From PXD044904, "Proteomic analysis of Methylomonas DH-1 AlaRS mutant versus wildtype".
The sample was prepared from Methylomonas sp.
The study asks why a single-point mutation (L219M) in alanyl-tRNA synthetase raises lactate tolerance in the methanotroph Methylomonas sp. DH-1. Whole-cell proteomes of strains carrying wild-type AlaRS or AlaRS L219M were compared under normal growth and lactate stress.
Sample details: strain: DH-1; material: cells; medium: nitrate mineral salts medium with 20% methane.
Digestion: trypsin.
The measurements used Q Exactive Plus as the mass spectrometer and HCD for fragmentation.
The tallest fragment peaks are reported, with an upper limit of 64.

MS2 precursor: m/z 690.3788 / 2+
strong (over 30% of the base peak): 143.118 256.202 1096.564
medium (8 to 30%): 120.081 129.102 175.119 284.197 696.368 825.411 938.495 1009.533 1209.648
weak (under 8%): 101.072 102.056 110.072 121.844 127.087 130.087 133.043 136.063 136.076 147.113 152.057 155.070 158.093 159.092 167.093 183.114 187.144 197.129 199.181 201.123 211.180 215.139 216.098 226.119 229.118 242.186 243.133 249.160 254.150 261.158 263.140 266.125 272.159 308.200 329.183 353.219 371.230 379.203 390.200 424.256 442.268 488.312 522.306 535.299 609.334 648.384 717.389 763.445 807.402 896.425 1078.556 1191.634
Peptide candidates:
1) [Carbamidomethyl]-LLSALESSSFLR, probable, 85%
2) none of these, outside chance, 15%
Calculated mass: 1378.7456 Da | Intensity explained: 75% | Backbone bonds with an ion: 9 of 11 | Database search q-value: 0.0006 | Precursor neutral mass: 1378.743 Da | Stretches of unproven order: S9-L11
Fragment matches: 143.118 (a1), 256.202 (a2), 1096.564 (y10), 825.411 (y7), 696.368 (y6), 938.495 (y8), 175.119 (y1), 120.081 (imm(F)), 1209.648 (y11), 284.197 (b2), 1009.533 (y9), 424.256 (b4-H2O), 353.219 (b3-H2O), 1078.556 (y10-H2O), 371.230 (b3), 609.334 (y5), 261.158 (internal FL), 243.133 (internal LE), 215.139 (internal LE-CO), 158.093 (y1-NH3), 522.306 (y4), 201.123 (internal LS), 807.402 (y7-H2O), 102.056 (imm(E)), 1191.634 (y11-H2O), 272.159 (internal LSA), 183.114 (internal LS-H2O), 254.150 (internal LSA-H2O), 442.268 (b4)